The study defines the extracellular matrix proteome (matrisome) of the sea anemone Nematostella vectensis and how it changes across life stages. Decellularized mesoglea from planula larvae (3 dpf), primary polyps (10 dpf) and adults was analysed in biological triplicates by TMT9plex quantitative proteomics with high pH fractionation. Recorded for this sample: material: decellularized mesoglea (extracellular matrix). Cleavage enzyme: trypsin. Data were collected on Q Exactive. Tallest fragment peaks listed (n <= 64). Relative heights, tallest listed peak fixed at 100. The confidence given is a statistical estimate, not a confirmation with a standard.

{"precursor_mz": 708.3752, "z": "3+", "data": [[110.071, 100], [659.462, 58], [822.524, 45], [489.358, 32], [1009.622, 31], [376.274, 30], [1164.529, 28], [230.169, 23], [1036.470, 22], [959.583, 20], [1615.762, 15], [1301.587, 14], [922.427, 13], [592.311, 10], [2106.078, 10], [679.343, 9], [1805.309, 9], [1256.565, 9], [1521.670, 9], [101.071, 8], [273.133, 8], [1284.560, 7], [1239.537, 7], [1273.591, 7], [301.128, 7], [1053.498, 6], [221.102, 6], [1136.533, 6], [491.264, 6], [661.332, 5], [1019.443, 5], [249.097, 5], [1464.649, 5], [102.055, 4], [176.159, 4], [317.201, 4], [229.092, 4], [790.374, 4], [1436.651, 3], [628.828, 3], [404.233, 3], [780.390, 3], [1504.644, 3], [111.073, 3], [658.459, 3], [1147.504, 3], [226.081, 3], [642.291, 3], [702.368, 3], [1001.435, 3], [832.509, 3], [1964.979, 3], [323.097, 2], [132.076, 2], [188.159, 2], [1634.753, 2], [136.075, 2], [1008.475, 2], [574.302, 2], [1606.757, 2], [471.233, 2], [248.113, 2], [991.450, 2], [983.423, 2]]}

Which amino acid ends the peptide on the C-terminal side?
K, that is, lysine.

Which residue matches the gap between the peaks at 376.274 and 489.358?
The observed gap, 113.084, agrees with the residue mass of leucine or isoleucine (L/I), 113.084.

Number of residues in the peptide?
Length: 15 residues.

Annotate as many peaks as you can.
101.071 is imm(Q) | 102.055 is imm(E) | 110.071 is imm(H) | 111.073 is imm(H) isotope | 136.075 is imm(Y) | 229.092 is int NN | 230.169 is whole tag | 273.133 is int HY-CO | 301.128 is int HY | 317.201 is b1 | 376.274 is y1 | 404.233 is b2 | 471.233 is int HYGI | 489.358 is y2 | 491.264 is b3 | 574.302 is b4-H2O | 592.311 is b4 | 642.291 is b10-H2O^2+ | 659.462 is y4 | 661.332 is b5-H2O | 679.343 is b5 | 702.368 is precursor-H2O^3+ | 790.374 is b6-H2O | 822.524 is y5 | 922.427 is b7 | 959.583 is y6 | 1008.475 is a8 | 1019.443 is b8-NH3 | 1036.470 is b8 | 1136.533 is a9 | 1147.504 is b9-NH3 | 1164.529 is b9 | 1273.591 is a10 | 1284.560 is b10-NH3 | 1301.587 is b10 | 1436.651 is a11 | 1464.649 is b11 | 1504.644 is b12-NH3 | 1521.670 is b12 | 1606.757 is a13 | 1634.753 is b13

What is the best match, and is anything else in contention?
  (+229.16)-SSSTSENNQHYGILK(+229.16) - confident, 99%

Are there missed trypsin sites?
No site was missed.

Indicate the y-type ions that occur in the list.
y1, y2, y4, y5 and y6.

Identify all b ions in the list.
b1, b2, b3, b4, b5, b7, b8, b9, b10, b11, b12 and b13.